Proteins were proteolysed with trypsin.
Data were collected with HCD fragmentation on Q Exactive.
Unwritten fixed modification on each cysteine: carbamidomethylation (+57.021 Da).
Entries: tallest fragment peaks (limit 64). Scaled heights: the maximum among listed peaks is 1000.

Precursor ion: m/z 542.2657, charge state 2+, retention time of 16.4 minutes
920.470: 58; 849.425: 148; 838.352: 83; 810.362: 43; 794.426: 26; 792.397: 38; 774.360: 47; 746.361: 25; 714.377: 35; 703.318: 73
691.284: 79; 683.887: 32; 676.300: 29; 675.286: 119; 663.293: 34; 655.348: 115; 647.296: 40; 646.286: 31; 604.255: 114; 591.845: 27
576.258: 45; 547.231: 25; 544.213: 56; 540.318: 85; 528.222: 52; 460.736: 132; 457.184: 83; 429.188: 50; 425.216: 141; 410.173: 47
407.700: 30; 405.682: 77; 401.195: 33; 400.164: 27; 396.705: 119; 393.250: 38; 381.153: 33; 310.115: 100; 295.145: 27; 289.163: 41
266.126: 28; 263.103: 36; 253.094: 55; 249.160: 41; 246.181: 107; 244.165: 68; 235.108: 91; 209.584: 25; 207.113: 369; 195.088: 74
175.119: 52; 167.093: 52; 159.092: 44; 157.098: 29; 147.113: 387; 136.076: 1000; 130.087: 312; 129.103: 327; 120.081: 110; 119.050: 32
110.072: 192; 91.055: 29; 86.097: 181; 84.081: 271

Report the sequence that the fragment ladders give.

Charge 2+ and m/z 542.2657 put the neutral mass of the precursor at 1082.517 Da.

y-ion ladder, read starting at the C-terminus, from H2O plus a proton (19.018):
y1 147.113: +128.095 = K
y2 246.181: +99.068 = V
y3 393.250: +147.069 = F
y4 540.318: +147.068 = F
y5 655.348: +115.030 = D
y6 792.397: +137.049 = H
y7 849.425: +57.028 = G
y8 920.470: +71.045 = A
What is left from the last y ion to MH+: 163.05 = Y

Reading the b ions from the N-terminus, with a proton (1.007) as the start:
b2 235.108: +234.101 = maybe A + Y, or F + S, or H + P; order not shown
b4 429.188: +194.080 = maybe G + H; order not shown
b5 544.213: +115.025 = D
b6 691.284: +147.071 = F
b7 838.352: +147.068 = F
Spacing between the final b ion and MH+ minus water: 227.16 = maybe K + V; order not shown

For the matched peptide, YAGHDFFVK, the calculated mass is 1082.519 Da.

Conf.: high, 99%
Ion assignments: 84.081: Imm-K-NH3; 110.072: Imm-H; 120.081: Imm-F; 129.103: y1-H2O; 130.087: y1-NH3; 136.076: Imm-Y; 147.113: y1; 167.093: internal-GH-CO; 195.088: internal-GH; 207.113: a2; 235.108: b2; 246.181: y2; 253.094: internal-HD; 263.103: internal-DF; 266.126: internal-AGH; 295.145: internal-FF; 310.115: internal-GHD; 381.153: internal-AGHD; 393.250: y3; 396.705: y6(2+); 400.164: internal-HDF; 401.195: a4; 410.173: internal-DFF; 425.216: y7(2+); 429.188: b4; 457.184: internal-GHDF; 460.736: y8(2+); 540.318: y4; 544.213: b5; 547.231: internal-HDFF; 655.348: y5; 663.293: a6; 691.284: b6; 792.397: y6; 810.362: a7; 838.352: b7; 849.425: y7; 920.470: y8